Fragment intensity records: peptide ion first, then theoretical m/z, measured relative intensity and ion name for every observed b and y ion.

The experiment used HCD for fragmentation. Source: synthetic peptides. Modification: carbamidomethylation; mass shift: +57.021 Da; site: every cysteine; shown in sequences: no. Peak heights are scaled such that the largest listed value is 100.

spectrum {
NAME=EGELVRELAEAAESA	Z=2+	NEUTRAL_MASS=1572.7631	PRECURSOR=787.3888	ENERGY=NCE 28
        m/z (Th)    INTENSITY [%]              Ion
==================================================
         177.087               43               y2
         187.071                3               b2
         306.130               19               y3
         316.114                7               b3
         377.167               10               y4
         429.198                5               b4
         448.204               10               y5
         499.269                9             b9++
         528.266                4               b5
         563.791               87            b10++
         577.246                5               y6
         599.309              100            b11++
         634.828               31            b12++
         648.284                6               y7
         684.367                6               b6
         699.349               20            b13++
         742.865                9            b14++
         813.410                7               b7
         926.494               32               b8
         997.531               34               b9
        1046.511                9              y10
        1126.574               41              b10
        1145.580                5              y11
        1197.611               53              b11
        1268.648               58              b12
        1397.691               18              b13
}

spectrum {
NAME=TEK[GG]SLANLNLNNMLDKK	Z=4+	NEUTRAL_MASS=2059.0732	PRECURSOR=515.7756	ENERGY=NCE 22
        m/z (Th)    INTENSITY [%]              Ion
==================================================
         138.108                2             y2++
         147.113                4               y1
         231.098               16               b2
         237.121                3             b3++
         275.208                7               y2
         280.637                2             b4++
         337.179               11             b5++
         372.698               12             b6++
         401.557                3           y10+++
         429.719                8             b7++
         431.726                5             y7++
         439.571                8           y11+++
         463.250               10           y12+++
         473.235                3               b3
         486.261                5             b8++
         488.268               15             y8++
         503.319                6               y4
         543.283                2             b9++
         545.290               58             y9++
         560.267                3               b4
         601.832               42            y10++
         610.668               56           y15+++
         634.359                6               y5
         653.682                5           y16+++
         658.853              100            y11++
         673.352               11               b5
         694.372               65            y12++
         713.868                3            b12++
         744.389                8               b6
         750.914                6            y13++
         858.432                9               b7
         862.445                2               y7
}

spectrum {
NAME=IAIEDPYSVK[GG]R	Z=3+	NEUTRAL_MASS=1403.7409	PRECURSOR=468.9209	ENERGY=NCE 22
        m/z (Th)    INTENSITY [%]              Ion
==================================================
         175.119                5               y1
         185.128               45               b2
         258.666                3             y3++
         298.213                5               b3
         302.182               10             y4++
         383.714                1             y5++
         417.257               17               y2
         427.255                3               b4
         432.240               72             y6++
         489.754               22             y7++
         516.325               19               y3
         542.282               24               b5
         554.275               21             y8++
         603.357               77               y4
         610.817              100             y9++
         639.335               33               b6
         646.336               73            y10++
         766.421                9               y5
         802.398                5               b7
         863.473               26               y6
         889.430                2               b8
         978.500               17               y7
        1107.543                5               y8
}

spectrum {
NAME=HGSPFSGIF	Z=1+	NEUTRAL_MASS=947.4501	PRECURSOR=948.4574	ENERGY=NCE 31
        m/z (Th)    INTENSITY [%]              Ion
==================================================
         195.088               43               b2
         282.120               94               b3
         526.241               36               b5
         613.273               24               b6
         667.345              100               y6
         670.294               45               b7
         754.377               16               y7
         783.378               92               b8
}

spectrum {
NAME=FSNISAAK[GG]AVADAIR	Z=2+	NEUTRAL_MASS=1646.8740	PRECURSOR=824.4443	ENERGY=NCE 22
        m/z (Th)    INTENSITY [%]              Ion
==================================================
         175.119               23               y1
         288.203                9               y2
         349.151               26               b3
         359.240               16               y3
         462.235               30               b4
         474.267               25               y4
         545.304               45               y5
         549.267               10               b5
         593.831                8            y11++
         620.304               11               b6
         644.373               26               y6
         650.373               11            y12++
         691.341               19               b7
         707.394               31            y13++
         715.410               54               y7
         750.910               14            y14++
         933.479               31               b8
         957.548               44               y8
        1004.516               18               b9
        1028.585               52               y9
        1099.622               44              y10
        1103.584               33              b10
        1174.621               19              b11
        1186.654              100              y11
        1289.648               11              b12
        1299.738                8              y12
        1360.686                4              b13
        1473.770               19              b14
}

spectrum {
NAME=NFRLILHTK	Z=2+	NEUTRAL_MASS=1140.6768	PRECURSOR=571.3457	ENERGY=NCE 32
        m/z (Th)    INTENSITY [%]              Ion
==================================================
         147.113               54               y1
         248.160               71               y2
         262.119                4               b2
         385.219               22               y3
         418.220                6               b3
         447.769               45             b7++
         498.303               58               y4
         531.304                4               b4
         644.388               30               b5
         724.472                4               y6
         757.472              100               b6
         894.531               71               b7
         995.578                7               b8
}

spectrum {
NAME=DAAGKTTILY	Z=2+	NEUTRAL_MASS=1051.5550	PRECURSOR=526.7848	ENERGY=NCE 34
        m/z (Th)    INTENSITY [%]              Ion
==================================================
         182.081              100               y1
         187.071               44               b2
         258.108                8               b3
         295.165               33               y2
         315.130                5               b4
         443.225               10               b5
         544.273                8               b6
         645.320               23               b7
         738.440                2               y6
         758.404               32               b8
         795.461                5               y7
         866.498                6               y8
         871.488                5               b9
}

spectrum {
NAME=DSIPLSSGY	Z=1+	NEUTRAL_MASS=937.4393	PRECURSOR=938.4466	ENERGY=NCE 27
        m/z (Th)    INTENSITY [%]              Ion
==================================================
         239.103                3               y2
         316.150                3               b3
         413.167                5               y4
         413.203                5               b4
         526.287                2               b5
         613.319                2               b6
         623.304              100               y6
         736.388                3               y7
}